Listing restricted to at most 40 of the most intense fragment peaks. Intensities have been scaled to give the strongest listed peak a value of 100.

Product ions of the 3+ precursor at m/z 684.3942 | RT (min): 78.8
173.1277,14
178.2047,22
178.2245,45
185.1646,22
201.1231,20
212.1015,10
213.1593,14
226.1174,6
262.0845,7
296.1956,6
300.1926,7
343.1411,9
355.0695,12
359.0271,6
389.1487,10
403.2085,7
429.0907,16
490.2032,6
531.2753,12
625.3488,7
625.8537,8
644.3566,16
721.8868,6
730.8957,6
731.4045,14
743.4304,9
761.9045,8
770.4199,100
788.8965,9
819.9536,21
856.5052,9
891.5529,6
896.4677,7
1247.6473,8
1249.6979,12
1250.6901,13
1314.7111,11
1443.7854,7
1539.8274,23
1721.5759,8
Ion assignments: 173.1277: internal VT-CO, 185.1646: a2, 201.1231: internal VT, 213.1593: b2, 226.1174: internal PQ, 296.1956: b3-H2O, 300.1926: internal VTV, 403.2085: y3, 531.2753: y4, 644.3566: y5, 721.8868: y11²⁺, 743.4304: y6, 761.9045: y12-NH3²⁺, 770.4199: y12²⁺, 819.9536: y13²⁺, 856.5052: y7, 1314.7111: y10, 1539.8274: y12
Candidates:
1. IVTVVPQDTK[GG]LVLQMPR | firm, 99%
Intensity explained: 56%; Bonds covered: 10 of 16; Protein's organism: Homo sapiens; Precursor neutral mass: 2050.161 Da; Residues the ladder does not order: I1-V2, T3-V4, D8-K10, M15-R17

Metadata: Organism(s): Homo sapiens. Experimental condition: strain: HEK293T; material: cells; genotype: mysterin ATPase mutant (K2426A/K2775A) overexpression; extract: K-ε-GG ubiquitin remnant peptide enrichment. Enzymatic digestion was performed using trypsin. The measurements used Orbitrap Fusion Lumos as the mass spectrometer and HCD for fragmentation.